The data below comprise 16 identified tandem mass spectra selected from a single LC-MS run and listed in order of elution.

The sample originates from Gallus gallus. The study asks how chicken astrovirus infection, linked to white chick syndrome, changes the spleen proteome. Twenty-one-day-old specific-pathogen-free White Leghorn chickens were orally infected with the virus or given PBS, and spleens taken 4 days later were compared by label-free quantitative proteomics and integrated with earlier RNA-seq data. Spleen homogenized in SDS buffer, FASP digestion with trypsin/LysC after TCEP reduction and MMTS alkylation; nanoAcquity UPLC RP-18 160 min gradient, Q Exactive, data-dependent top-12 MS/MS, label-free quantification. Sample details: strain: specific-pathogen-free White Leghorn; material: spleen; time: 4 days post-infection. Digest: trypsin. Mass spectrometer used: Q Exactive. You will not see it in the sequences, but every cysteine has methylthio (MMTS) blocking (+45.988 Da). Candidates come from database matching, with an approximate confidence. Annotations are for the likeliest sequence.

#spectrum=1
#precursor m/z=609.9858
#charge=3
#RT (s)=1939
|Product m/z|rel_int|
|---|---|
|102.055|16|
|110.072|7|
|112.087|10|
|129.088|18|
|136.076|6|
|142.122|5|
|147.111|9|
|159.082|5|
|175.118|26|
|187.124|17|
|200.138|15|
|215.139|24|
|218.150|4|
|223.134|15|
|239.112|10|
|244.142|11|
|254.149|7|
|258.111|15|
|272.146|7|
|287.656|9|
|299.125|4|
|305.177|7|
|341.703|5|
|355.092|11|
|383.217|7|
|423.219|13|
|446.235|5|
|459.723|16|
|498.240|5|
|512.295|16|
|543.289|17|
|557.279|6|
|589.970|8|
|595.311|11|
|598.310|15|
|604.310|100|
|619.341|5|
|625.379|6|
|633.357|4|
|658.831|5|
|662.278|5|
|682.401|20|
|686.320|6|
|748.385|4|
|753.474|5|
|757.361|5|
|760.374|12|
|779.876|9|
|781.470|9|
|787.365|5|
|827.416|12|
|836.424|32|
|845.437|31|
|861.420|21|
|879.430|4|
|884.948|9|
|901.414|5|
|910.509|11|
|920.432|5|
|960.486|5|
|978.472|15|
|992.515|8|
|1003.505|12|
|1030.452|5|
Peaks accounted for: 102.055 [Imm-E], 112.087 [Imm-R-NH3], 175.118 [y(1)], 223.134 [y(3) 2+], 287.656 [y(4) 2+], 341.703 [b(6) 2+], 459.723 [y(7) 2+], 512.295 [b(4)], 557.279 [y(4)-NH3], 604.310 [prec-NH3 3+], 625.379 [b(5)], 658.831 [y(11) 2+], 682.401 [b(6)], 686.320 [y(5)-NH3], 753.474 [a(7)], 779.876 [y(13) 2+], 781.470 [b(7)], 787.365 [y(6)-NH3], 827.416 [b(14) 2+], 836.424 [y(14) 2+], 901.414 [y(7)-NH3], 910.509 [b(8)], 1030.452 [y(8)-NH3]
Proposed sequence: RLNQIGVENTEENRR - 99%

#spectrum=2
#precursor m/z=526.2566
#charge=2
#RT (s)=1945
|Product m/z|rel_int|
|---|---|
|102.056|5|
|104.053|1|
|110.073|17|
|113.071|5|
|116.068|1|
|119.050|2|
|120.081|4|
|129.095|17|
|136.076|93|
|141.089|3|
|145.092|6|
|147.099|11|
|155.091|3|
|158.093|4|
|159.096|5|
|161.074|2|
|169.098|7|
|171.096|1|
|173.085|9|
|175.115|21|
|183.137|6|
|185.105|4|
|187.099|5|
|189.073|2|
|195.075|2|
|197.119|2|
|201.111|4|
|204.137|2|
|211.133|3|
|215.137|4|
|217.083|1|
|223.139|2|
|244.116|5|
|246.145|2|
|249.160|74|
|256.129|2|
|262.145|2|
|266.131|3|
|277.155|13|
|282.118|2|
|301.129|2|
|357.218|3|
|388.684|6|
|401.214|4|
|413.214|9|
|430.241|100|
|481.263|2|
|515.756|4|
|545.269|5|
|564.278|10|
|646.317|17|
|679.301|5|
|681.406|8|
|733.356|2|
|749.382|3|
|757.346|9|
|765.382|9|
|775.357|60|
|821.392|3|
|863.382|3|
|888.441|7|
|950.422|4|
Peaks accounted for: 102.056 [Imm-E], 136.076 [Imm-Y], 158.093 [y(1)-NH3], 169.098 [internal PA], 217.083 [internal TD], 249.160 [a(2)], 256.129 [internal PAS], 277.155 [b(2)], 413.214 [y(4)-NH3], 430.241 [y(4)], 545.269 [y(5)], 646.317 [y(6)], 757.346 [y(7)-H2O], 775.357 [y(7)], 888.441 [y(8)]
Proposed sequence: YIETDPASR - 99%

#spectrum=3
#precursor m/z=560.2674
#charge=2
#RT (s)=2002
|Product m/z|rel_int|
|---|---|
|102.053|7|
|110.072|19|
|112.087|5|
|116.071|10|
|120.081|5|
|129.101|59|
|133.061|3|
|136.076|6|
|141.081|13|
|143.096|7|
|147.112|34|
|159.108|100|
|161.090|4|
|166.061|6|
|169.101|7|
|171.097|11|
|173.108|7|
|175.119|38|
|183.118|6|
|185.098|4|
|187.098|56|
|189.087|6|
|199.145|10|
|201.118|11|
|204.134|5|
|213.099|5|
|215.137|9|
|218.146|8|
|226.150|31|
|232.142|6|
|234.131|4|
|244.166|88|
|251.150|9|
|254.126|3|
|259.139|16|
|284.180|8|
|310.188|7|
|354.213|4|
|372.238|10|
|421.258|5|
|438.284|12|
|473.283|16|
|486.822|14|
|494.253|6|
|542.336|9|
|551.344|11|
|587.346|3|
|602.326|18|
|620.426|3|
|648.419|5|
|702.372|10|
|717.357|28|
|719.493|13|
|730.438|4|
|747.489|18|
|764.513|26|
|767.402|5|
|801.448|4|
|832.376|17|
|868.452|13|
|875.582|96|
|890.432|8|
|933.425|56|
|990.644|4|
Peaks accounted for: 112.087 [Imm-R-NH3], 175.119 [y(1)], 473.283 [y(4)], 602.326 [y(5)], 717.357 [y(6)], 832.376 [y(7)], 933.425 [y(8)]
Proposed sequence: SVTDDEGLQR - 99%

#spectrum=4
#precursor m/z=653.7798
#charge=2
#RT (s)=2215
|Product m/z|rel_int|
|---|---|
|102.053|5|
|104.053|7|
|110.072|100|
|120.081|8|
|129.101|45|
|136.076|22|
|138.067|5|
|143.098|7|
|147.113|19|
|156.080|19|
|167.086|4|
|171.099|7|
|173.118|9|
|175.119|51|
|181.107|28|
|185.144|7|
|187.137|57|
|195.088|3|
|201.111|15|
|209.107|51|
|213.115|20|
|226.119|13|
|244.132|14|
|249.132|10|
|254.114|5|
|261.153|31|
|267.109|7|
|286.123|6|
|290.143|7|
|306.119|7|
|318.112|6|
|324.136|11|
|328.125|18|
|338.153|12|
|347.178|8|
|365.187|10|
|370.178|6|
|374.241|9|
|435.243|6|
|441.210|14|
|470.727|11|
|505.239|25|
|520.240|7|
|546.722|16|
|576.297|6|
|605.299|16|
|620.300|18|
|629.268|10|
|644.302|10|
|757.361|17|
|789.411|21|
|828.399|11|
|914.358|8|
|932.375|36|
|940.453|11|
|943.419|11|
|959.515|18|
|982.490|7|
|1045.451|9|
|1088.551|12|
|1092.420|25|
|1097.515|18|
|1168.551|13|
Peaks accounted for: 110.072 [Imm-H], 175.119 [y(1)], 290.143 [y(2)], 370.178 [y(6)-H2O 2+], 546.722 [y(9) 2+], 620.300 [y(5)], 757.361 [y(6)], 828.399 [y(7)], 943.419 [y(8)], 1092.420 [y(9)]
Proposed sequence: TLCDAHTQTDR - 99%
Probably co-isolated: HADGTFTSDINK, charge 2, m/z 653.31; its peaks: 147.113 [y(1)], 374.241 [y(3)], 576.297 [y(5)], 629.268 [b(6)], 932.375 [b(9)], 982.490 [y(9)], 1097.515 [y(10)], 1168.551 [y(11)]

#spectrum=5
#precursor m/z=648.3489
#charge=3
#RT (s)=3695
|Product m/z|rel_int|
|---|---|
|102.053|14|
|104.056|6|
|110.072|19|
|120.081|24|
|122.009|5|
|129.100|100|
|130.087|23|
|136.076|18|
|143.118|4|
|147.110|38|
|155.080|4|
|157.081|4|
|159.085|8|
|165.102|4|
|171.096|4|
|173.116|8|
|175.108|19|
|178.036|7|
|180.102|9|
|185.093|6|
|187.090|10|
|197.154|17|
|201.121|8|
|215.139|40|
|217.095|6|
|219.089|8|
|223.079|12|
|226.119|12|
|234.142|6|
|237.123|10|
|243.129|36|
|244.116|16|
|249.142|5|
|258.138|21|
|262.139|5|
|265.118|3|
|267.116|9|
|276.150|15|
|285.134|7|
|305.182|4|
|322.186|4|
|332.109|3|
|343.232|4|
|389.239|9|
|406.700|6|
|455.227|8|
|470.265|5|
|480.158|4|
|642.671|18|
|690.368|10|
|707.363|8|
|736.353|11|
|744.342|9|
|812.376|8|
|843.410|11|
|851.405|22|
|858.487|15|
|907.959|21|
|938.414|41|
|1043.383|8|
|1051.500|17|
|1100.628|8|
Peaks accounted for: 130.087 [y(1)-NH3], 276.150 [y(2)], 343.232 [a(3)], 389.239 [y(3)], 642.671 [prec-NH3 3+], 744.342 [b(6)], 843.410 [b(7)], 858.487 [y(7)], 907.959 [y(15) 2+], 1100.628 [y(9)]
Proposed sequence: KIEDEEVNKDQILLEK - 90%

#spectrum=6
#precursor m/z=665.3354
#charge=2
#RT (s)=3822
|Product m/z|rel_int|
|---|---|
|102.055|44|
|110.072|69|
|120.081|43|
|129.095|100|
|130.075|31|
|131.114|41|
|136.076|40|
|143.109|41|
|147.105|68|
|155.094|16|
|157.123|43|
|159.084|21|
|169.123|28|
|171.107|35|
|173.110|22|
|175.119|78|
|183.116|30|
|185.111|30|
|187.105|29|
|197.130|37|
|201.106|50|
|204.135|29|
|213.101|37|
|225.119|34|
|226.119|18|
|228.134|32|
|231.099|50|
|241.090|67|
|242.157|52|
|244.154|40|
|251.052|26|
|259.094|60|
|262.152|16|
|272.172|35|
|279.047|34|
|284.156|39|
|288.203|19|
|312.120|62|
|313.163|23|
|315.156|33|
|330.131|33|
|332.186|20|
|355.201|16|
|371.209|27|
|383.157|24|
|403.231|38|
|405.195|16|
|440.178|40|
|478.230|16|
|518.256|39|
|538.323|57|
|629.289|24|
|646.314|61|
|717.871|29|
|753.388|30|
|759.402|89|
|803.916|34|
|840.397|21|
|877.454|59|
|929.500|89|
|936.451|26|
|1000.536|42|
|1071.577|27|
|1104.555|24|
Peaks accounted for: 102.055 [a(1)], 187.105 [y(2)-NH3], 204.135 [y(2)], 231.099 [a(2)], 259.094 [b(2)], 312.120 [b(3)-H2O], 330.131 [b(3)], 332.186 [y(3)], 383.157 [b(4)-H2O], 403.231 [y(4)], 440.178 [b(5)-H2O], 518.256 [y(5)], 629.289 [y(6)-NH3], 646.314 [y(6)], 759.402 [y(7)], 929.500 [y(9)], 1000.536 [y(10)], 1071.577 [y(11)]
Proposed sequence: EEAAGLLQDAQGK - 99%

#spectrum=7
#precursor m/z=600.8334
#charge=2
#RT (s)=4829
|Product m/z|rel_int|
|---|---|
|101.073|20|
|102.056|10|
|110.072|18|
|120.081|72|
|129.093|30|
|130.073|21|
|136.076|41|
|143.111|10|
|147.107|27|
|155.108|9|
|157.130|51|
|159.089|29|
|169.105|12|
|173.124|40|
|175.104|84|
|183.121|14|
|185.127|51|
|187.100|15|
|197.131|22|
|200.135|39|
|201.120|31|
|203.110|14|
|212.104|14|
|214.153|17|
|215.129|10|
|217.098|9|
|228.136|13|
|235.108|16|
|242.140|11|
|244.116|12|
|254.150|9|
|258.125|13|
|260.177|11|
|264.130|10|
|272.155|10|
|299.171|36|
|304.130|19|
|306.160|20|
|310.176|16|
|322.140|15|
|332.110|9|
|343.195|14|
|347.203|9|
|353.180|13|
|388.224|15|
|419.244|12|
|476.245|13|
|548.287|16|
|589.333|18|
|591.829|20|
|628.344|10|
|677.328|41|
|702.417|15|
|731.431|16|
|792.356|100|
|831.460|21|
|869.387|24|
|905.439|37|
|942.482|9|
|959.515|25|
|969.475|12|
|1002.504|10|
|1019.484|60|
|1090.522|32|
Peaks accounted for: 101.073 [a(1)], 102.056 [Imm-E], 214.153 [a(2)], 343.195 [y(6)-NH3 2+], 347.203 [y(3)], 353.180 [b(3)-NH3], 476.245 [y(4)], 589.333 [y(5)], 591.829 [prec-H2O 2+], 702.417 [y(6)], 831.460 [y(7)], 942.482 [y(8)-NH3], 959.515 [y(8)]
Proposed sequence: QLQELLETAR - 90%

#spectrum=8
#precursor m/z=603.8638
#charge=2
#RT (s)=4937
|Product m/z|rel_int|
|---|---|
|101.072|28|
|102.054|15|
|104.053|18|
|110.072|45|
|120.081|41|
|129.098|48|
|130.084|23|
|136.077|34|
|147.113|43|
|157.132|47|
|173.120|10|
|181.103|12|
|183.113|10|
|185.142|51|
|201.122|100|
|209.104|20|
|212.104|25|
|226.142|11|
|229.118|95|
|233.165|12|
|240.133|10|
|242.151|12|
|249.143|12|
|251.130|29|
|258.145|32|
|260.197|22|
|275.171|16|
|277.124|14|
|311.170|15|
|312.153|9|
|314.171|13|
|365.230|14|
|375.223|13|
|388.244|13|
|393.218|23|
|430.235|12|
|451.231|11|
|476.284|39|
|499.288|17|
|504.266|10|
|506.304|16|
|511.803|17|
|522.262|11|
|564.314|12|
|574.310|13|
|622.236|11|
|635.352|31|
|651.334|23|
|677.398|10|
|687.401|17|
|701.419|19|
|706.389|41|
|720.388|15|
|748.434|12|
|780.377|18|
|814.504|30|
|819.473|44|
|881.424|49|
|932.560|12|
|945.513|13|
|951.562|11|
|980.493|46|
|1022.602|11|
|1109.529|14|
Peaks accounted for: 101.072 [Imm-Q], 102.054 [Imm-E], 110.072 [Imm-H], 130.084 [y(1)-NH3], 147.113 [y(1)], 157.132 [a(2)], 258.145 [y(2)-NH3], 275.171 [y(2)], 314.171 [internal LEA], 451.231 [internal AHLE], 476.284 [y(8) 2+], 506.304 [b(5)], 511.803 [y(9) 2+], 635.352 [b(6)], 701.419 [y(6)], 706.389 [b(7)], 814.504 [y(7)], 819.473 [b(8)], 932.560 [b(9)], 951.562 [y(8)], 1022.602 [y(9)]
Proposed sequence: AIAHLEALLQK - 99%
Probably co-isolated: VEVTEFEDIK, charge 2, m/z 604.81; its peaks: 229.118 [b(2)], 260.197 [y(2)], 375.223 [y(3)], 504.266 [y(4)], 651.334 [y(5)], 780.377 [y(6)], 881.424 [y(7)], 980.493 [y(8)], 1109.529 [y(9)]

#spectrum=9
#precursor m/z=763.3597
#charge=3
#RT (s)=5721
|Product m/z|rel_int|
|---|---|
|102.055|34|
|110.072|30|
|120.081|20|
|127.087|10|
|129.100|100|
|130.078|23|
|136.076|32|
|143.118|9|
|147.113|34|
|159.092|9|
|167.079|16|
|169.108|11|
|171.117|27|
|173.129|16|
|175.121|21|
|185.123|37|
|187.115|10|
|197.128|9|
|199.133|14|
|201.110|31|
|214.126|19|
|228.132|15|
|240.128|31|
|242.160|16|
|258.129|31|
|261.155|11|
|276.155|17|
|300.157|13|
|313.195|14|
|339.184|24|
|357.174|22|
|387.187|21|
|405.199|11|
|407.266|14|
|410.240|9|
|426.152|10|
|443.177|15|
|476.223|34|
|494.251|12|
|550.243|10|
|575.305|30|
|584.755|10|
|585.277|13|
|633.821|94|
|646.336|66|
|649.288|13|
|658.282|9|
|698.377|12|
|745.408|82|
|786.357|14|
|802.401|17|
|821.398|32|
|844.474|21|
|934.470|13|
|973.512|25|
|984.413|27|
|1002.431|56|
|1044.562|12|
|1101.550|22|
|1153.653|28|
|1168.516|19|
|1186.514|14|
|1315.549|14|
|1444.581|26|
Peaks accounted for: 102.055 [Imm-E], 110.072 [Imm-H], 136.076 [Imm-Y], 147.113 [y(1)], 159.092 [Imm-W], 276.155 [y(2)], 300.157 [internal VAE], 339.184 [b(3)-H2O], 387.187 [y(3)-H2O], 405.199 [y(3)], 443.177 [internal EESP], 494.251 [b(4)], 550.243 [b(9) 2+], 575.305 [y(5)], 584.755 [b(10)-H2O 2+], 646.336 [y(6)], 649.288 [b(11)-H2O 2+], 658.282 [b(11) 2+], 745.408 [y(7)], 786.357 [b(6)], 844.474 [y(8)], 973.512 [y(9)], 984.413 [b(8)-H2O], 1002.431 [b(8)], 1168.516 [b(10)-H2O], 1186.514 [b(10)], 1315.549 [b(11)], 1444.581 [b(12)]
Proposed sequence: VWAHYEESPSEEVVAVAEEK - 99%

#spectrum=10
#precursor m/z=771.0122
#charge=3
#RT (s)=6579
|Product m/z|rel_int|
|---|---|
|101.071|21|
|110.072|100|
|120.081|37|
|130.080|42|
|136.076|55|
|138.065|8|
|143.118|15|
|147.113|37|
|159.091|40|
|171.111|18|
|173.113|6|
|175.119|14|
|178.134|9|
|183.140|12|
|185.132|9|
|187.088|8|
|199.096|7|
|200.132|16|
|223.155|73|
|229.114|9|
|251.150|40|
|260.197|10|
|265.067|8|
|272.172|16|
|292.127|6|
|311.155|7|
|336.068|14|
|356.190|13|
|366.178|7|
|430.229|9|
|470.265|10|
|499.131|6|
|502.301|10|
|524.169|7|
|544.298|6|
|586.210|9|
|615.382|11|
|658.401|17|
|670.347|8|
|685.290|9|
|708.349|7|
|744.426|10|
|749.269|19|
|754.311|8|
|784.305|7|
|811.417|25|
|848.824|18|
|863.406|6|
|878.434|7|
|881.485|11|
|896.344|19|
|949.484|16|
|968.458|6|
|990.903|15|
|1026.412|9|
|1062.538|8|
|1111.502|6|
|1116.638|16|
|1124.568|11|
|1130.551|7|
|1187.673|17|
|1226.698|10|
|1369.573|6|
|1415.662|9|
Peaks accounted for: 101.071 [Imm-Q], 110.072 [Imm-H], 120.081 [Imm-F], 136.076 [Imm-Y], 143.118 [internal IG-CO], 147.113 [y(1)], 171.111 [internal IG], 223.155 [a(2)], 251.150 [b(2)], 260.197 [y(2)], 292.127 [internal YQ], 336.068 [internal DCA], 356.190 [internal IGNA], 366.178 [b(3)], 499.131 [internal DCAY], 502.301 [y(5)], 586.210 [b(5)], 615.382 [y(6)], 708.349 [y(12) 2+], 744.426 [y(7)], 749.269 [b(6)], 784.305 [b(12) 2+], 848.824 [b(13) 2+], 863.406 [y(14) 2+], 881.485 [y(8)], 896.344 [b(7)], 990.903 [b(16) 2+], 1026.412 [b(17) 2+], 1124.568 [y(10)]
Proposed sequence: HIDCAYFYQNEHEIGNAIK - 99%

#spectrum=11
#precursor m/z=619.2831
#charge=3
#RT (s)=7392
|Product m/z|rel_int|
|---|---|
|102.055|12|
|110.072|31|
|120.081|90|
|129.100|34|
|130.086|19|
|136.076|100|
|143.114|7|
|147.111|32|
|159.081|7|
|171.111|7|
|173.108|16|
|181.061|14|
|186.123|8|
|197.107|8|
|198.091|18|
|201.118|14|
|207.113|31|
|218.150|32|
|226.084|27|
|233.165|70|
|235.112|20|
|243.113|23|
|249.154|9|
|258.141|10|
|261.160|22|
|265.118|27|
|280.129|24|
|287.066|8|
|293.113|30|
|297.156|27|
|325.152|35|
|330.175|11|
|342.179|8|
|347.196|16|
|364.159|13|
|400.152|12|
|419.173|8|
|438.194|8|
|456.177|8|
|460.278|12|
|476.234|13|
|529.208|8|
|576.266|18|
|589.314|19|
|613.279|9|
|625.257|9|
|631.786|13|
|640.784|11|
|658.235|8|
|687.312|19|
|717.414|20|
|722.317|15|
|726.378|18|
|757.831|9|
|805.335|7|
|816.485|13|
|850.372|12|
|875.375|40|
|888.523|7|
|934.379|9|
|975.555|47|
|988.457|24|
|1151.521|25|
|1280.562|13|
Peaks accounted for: 102.055 [Imm-E], 110.072 [Imm-H], 130.086 [y(1)-NH3], 136.076 [Imm-Y], 147.111 [y(1)], 171.111 [internal VA], 218.150 [y(2)], 226.084 [b(2)-NH3], 243.113 [b(2)], 265.118 [internal YE-CO], 293.113 [internal YE], 325.152 [b(3)-NH3], 342.179 [b(3)], 347.196 [y(3)], 438.194 [y(7) 2+], 456.177 [internal YEY], 476.234 [y(4)], 589.314 [y(5)], 613.279 [prec-H2O 3+], 625.257 [b(10)-H2O 2+], 631.786 [y(10)-H2O 2+], 640.784 [y(10) 2+], 687.312 [b(6)-H2O], 722.317 [y(11) 2+], 726.378 [y(6)], 757.831 [y(12) 2+], 850.372 [b(7)-H2O], 875.375 [y(7)], 988.457 [y(8)], 1151.521 [y(9)], 1280.562 [y(10)]
Proposed sequence: QNVAYEYLCHLEEAK - 99%
Probably co-isolated: FLSAVSAVLAEK, charge 2, m/z 617.86; its peaks: 261.160 [b(2)], 460.278 [y(4)], 717.414 [y(7)], 816.485 [y(8)], 888.523 [b(9)]

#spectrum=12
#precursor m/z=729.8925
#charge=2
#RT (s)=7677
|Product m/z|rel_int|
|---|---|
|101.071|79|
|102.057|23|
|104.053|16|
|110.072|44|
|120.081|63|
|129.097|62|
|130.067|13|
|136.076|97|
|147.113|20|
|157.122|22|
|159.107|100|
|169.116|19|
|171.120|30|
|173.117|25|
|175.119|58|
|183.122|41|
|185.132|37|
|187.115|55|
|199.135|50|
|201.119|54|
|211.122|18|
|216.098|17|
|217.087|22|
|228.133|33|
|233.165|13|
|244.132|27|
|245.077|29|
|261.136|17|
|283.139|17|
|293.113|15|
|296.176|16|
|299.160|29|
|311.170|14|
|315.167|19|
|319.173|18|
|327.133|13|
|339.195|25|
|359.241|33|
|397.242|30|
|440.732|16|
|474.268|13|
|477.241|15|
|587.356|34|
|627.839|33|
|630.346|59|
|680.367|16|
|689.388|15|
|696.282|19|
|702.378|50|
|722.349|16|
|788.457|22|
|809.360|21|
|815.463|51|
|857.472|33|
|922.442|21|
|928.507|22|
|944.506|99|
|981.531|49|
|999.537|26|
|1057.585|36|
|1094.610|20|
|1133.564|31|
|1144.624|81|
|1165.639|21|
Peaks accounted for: 101.071 [Imm-Q], 102.057 [Imm-E], 175.119 [y(1)], 315.167 [b(3)], 359.241 [y(3)], 474.268 [y(4)], 587.356 [y(5)], 627.839 [y(11)-H2O 2+], 702.378 [y(6)], 815.463 [y(7)], 944.506 [y(8)], 1057.585 [y(9)], 1144.624 [y(10)]
Proposed sequence: SVQSLEIDLDALR - 99%

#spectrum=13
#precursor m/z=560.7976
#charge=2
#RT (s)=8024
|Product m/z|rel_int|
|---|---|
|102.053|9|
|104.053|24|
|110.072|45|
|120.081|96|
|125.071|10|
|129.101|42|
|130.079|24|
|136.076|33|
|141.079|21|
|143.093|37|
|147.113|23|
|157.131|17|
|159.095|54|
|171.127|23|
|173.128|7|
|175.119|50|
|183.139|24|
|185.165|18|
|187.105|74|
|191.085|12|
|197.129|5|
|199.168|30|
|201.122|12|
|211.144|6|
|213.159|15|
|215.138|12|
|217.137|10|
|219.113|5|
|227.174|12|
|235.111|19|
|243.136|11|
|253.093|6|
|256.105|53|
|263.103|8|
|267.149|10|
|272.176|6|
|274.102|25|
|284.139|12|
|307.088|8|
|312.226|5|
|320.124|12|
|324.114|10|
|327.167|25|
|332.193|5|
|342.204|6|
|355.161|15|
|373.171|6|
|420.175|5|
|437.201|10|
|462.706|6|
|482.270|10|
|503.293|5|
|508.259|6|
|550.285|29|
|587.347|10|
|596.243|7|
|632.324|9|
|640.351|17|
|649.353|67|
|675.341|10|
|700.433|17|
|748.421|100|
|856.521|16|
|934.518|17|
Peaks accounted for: 175.119 [y(1)], 274.102 [b(3)], 307.088 [y(2)-NH3], 312.226 [internal VVL], 324.114 [y(2)], 355.161 [b(4)-H2O], 373.171 [b(4)], 420.175 [y(3)-NH3], 437.201 [y(3)], 550.285 [y(4)], 632.324 [y(5)-NH3], 649.353 [y(5)], 748.421 [y(6)], 934.518 [y(8)]
Proposed sequence: ADSVVVLLCR - 99%

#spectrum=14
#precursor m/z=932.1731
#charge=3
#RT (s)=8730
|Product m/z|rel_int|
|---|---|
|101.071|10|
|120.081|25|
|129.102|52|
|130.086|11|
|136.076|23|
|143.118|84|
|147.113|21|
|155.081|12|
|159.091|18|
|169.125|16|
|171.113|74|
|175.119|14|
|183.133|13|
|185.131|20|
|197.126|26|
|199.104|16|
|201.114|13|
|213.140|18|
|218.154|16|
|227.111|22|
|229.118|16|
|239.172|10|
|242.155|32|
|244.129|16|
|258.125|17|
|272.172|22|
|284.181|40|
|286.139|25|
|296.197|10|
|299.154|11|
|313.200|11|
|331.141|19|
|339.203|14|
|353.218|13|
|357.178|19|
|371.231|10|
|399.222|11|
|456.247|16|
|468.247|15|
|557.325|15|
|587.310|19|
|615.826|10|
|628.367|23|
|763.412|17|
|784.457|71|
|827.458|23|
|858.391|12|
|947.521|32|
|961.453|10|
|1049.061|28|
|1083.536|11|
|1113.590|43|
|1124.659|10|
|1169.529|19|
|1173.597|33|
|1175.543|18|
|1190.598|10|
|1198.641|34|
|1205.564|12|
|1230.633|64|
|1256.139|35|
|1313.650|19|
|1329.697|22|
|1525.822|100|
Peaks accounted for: 101.071 [Imm-Q], 129.102 [y(1)-H2O], 130.086 [y(1)-NH3], 136.076 [Imm-Y], 143.118 [a(2)], 147.113 [y(1)], 155.081 [internal GP], 159.091 [Imm-W], 171.113 [b(2)], 197.126 [internal PV], 218.154 [y(2)], 229.118 [internal LD], 286.139 [internal LDG], 296.197 [internal PVV], 331.141 [internal SGW], 339.203 [internal PLQ], 353.218 [internal PVVG], 357.178 [internal QEV], 371.231 [a(4)], 399.222 [b(4)], 456.247 [b(5)], 468.247 [internal PLQE], 587.310 [y(10) 2+], 615.826 [y(11) 2+], 763.412 [y(14) 2+], 784.457 [y(7)], 827.458 [y(15) 2+], 947.521 [y(8)], 1049.061 [y(19) 2+], 1113.590 [y(20) 2+], 1173.597 [y(10)], 1198.641 [y(22) 2+], 1230.633 [y(11)], 1256.139 [y(23) 2+], 1329.697 [y(12)], 1525.822 [y(14)]
Proposed sequence: AVLDGIESGWLKPVVGPEYPLQEVAK - 99%

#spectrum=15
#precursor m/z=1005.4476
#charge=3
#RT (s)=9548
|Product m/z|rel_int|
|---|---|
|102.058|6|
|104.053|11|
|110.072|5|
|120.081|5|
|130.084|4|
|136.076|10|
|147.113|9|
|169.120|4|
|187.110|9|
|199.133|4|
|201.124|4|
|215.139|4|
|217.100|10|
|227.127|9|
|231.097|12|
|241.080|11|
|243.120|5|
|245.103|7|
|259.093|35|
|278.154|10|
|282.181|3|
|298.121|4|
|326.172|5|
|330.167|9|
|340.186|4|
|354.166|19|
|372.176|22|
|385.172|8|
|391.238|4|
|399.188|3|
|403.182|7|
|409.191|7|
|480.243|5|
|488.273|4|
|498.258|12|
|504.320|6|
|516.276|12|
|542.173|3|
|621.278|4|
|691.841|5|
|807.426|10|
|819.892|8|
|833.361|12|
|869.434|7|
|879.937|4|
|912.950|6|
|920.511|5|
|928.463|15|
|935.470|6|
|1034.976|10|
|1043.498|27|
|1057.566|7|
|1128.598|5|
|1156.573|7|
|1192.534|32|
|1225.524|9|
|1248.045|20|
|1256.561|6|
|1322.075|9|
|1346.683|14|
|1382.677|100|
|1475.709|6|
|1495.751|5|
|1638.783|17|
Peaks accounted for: 104.053 [Imm-M], 110.072 [Imm-H], 130.084 [y(1)-NH3], 136.076 [Imm-Y], 147.113 [y(1)], 231.097 [a(2)], 241.080 [b(2)-H2O], 259.093 [b(2)], 278.154 [y(2)], 330.167 [internal TDL], 354.166 [b(3)-H2O], 372.176 [b(3)], 391.238 [y(3)], 504.320 [y(4)], 807.426 [y(7)], 819.892 [y(14) 2+], 869.434 [y(15) 2+], 912.950 [y(16) 2+], 920.511 [y(8)], 1034.976 [y(18) 2+], 1057.566 [y(9)], 1128.598 [y(10)], 1192.534 [y(21) 2+], 1248.045 [y(22)-NH3 2+], 1256.561 [y(22) 2+], 1322.075 [y(23) 2+], 1346.683 [y(12)], 1475.709 [y(13)], 1638.783 [y(14)]
Proposed sequence: EELMQGEEDESVYESMAHLSTDLLMK - 99%
Probably co-isolated: ISVSEIPELPIPDEWMR, charge 2, m/z 1006.01; its peaks: 201.124 [b(2)], 621.278 [y(4)], 833.361 [y(6)], 1043.498 [y(8)], 1156.573 [y(9)], 1382.677 [y(11)], 1495.751 [y(12)]

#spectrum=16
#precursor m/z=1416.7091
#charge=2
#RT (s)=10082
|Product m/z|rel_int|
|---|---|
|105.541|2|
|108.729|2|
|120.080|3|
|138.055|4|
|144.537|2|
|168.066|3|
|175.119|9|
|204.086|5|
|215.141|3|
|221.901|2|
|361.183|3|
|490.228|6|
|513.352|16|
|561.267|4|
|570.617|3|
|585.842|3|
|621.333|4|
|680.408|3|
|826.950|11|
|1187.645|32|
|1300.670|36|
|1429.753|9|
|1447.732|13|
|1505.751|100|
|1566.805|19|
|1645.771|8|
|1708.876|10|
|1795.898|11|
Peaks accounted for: 120.080 [Imm-F], 175.119 [y(1)], 361.183 [y(3)], 490.228 [internal PTYQ], 561.267 [internal PTYQA], 621.333 [y(5)], 1187.645 [y(11)], 1300.670 [y(24) 2+], 1429.753 [y(13)], 1566.805 [y(14)], 1645.771 [b(15)], 1708.876 [y(16)], 1795.898 [y(17)]
Proposed sequence: TMPTYQAMLSAAHELPEGGLIFLADR - 90%